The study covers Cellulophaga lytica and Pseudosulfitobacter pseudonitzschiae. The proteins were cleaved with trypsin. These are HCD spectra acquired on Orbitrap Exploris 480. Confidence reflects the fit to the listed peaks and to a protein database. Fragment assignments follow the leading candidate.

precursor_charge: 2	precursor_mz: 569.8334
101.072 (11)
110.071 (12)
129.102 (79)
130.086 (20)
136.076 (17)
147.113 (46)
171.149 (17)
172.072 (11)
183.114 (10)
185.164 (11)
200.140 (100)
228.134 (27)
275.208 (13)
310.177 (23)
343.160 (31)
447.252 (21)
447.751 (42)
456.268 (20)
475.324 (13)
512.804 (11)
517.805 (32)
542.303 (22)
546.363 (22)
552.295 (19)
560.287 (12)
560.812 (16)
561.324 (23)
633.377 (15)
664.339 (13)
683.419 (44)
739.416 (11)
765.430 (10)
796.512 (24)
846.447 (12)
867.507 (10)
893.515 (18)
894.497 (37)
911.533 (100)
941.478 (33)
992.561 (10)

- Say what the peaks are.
  y1 +K (147.11) | y2 +K (275.21) | y4 +SL (475.32) | y5 +A (546.36) | y6 +H (683.42) | y7 +L (796.51) | y8 +D (911.53) | y8^2+ (456.27) | y9^2+ +I (512.80) | b2 +NI (228.13) | b3 +D (343.16) | b6 +LHA (664.34) | b9 +SLK (992.56) | y1-H2O (129.10) | y1-NH3 (130.09) | y8-H2O (893.52) | y8-NH3 (894.50) | y8-NH3^2+ (447.75) | b8-H2O (846.45) | a2 (200.14) | prec-NH3^2+ (561.32) | H immonium (110.07)

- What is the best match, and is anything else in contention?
  #1 NIDLHASLKK - 0.99

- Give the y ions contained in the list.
  y1, y2, y4, y5, y6, y7, y8 and y9.

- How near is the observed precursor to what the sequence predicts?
  Calc. m/z 569.8326, error +1.4 ppm.

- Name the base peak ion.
  Ion: y8. m/z: 911.533. Corresponds to the last 8 residues (DLHASLKK), charge 1+.

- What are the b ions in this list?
  b2, b3, b6 and b9.